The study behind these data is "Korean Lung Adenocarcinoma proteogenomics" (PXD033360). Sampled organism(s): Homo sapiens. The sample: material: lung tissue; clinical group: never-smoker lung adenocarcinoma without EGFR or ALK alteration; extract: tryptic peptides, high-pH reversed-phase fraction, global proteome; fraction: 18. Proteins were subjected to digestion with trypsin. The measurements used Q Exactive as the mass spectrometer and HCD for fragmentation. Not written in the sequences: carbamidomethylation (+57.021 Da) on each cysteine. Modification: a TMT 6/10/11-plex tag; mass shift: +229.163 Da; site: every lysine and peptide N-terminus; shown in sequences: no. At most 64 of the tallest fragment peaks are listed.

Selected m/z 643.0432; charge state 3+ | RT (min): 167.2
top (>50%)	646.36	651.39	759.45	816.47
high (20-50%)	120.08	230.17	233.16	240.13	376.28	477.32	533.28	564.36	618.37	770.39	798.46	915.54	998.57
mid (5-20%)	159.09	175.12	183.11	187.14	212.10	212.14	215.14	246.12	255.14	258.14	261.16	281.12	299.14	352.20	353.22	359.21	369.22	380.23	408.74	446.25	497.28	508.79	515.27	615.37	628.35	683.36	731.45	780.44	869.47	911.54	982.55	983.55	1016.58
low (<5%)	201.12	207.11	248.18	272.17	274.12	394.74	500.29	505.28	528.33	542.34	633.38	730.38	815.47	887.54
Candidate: ESSIIGVTLFSSTK
Assignment confidence: confident
Modifications: only the fixed ones
Molecular formula: C81[13C]8H149N17[15N]2O27
Theoretical neutral mass: 1926.1079 Da
Backbone bonds with an ion: 13 of 13
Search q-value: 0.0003
Species: Homo sapiens
Residues the ladder does not order: none
What each peak is: b4 (646.36), b6 (816.47), y4 (651.39), b5 (759.45), y1 (376.28), y5 (798.46), y3 (564.36), b3 (533.28), imm F (120.08), b8-H2O (998.57), cleaved tag (230.17), y2 (477.32), internal GVT-H2O (240.13), b7 (915.54), a4 (618.37), internal LF-CO (233.16), b8 (1016.58), internal TL-CO (187.14), internal LF (261.16), internal GVT (258.14), b1 (359.21), b4-H2O (628.35), internal SI-H2O (183.11), a5 (731.45), y6 (911.54), y5-H2O (780.44), b3-H2O (515.27), internal TL (215.14), b2 (446.25), internal SI (201.12), y4-H2O (633.38), a3 (505.28), a7 (887.54)